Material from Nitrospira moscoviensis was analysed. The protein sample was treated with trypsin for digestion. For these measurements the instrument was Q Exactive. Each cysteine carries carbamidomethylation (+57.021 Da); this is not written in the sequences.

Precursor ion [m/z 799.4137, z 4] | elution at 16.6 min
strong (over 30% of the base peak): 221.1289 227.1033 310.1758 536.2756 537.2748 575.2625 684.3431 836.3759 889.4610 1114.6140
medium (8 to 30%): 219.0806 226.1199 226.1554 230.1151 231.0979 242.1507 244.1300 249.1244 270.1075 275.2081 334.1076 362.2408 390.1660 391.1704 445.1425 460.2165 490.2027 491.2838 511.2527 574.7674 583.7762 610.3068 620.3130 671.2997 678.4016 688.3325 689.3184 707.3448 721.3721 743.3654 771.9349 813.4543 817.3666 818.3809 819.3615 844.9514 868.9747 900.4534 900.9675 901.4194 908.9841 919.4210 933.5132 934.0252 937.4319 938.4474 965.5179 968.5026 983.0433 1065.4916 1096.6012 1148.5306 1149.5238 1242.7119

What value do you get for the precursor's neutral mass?
Using (m/z − 1.00728) × 4, the mass is 3193.626 Da.

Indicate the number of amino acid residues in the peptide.
The peptide has 28 residues.

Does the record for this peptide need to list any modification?
Yes, namely oxidation on M14.

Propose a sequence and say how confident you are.
FTDKQSETQTVLQM[Oxidation]ADLKPKPATEESKK (0.99)

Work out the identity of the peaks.
int(M[Oxidation]A) at 219.0806, a2 at 221.1289, int(KP) at 226.1554, int(TQ) at 230.1151, int(ET) at 231.0979, int(LQ) at 242.1507, int(DK) at 244.1300, b2 at 249.1244, y2 at 275.2081, int(M[Oxidation]AD) at 334.1076, y3 at 362.2408, b8-H2O²⁺ at 460.2165, y4 at 491.2838, b10-H2O²⁺ at 574.7674, b10-NH3²⁺ at 575.2625, b10²⁺ at 583.7762, b5 at 620.3130, y12²⁺ at 678.4016, b6-H2O at 689.3184, b6 at 707.3448, y6 at 721.3721, b7-H2O at 818.3809, b7-NH3 at 819.3615, b7 at 836.3759, y15²⁺ at 844.9514, y8 at 889.4610, y16-NH3²⁺ at 900.4534, y16²⁺ at 908.9841, b8-H2O at 919.4210, b8 at 937.4319, y17²⁺ at 965.5179, b9 at 1065.4916, y10-H2O at 1096.6012, y10 at 1114.6140, b10-H2O at 1148.5306, b10-NH3 at 1149.5238, y11 at 1242.7119

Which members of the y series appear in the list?
y2, y3, y4, y6, y8, y10, y11, y12, y15, y16 and y17.

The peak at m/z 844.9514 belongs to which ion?
That peak, m/z 844.9514, is y15²⁺: the last 15 residues (MADLKPKPATEESKK), charge 2+.

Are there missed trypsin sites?
2, located after K4 and K27.

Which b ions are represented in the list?
b2, b5, b6, b7, b8, b9 and b10.